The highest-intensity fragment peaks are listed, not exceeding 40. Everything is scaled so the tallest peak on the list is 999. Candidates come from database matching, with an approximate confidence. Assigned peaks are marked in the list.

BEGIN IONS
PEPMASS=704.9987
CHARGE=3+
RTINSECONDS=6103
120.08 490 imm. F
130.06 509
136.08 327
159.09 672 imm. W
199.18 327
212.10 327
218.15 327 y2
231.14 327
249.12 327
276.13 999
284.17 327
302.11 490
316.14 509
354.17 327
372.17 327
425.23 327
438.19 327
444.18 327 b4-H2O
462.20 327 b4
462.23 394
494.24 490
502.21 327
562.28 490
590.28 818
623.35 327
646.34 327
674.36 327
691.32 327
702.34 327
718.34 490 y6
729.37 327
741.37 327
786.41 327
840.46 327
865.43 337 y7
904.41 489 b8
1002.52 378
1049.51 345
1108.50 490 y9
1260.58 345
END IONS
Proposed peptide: QGFEPPTFTGWFQAWDAK
Confidence in the match: 90%
Molecular formula: C102H133N23O27 | Precursor mass error: +0.1 ppm | Bond coverage: 6 of 17 | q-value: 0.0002 | Neutral mass: 2111.974 Da

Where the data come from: Organism: Cyprinus carpio. Conditions of this sample: material: skin mucus; treatment: Ichthyophthirius multifiliis exposure by cohabitation; time: 1 day post-exposure; group: exposed 1 day. Digestion protease: trypsin. Instrument for these spectra: TripleTOF 5600.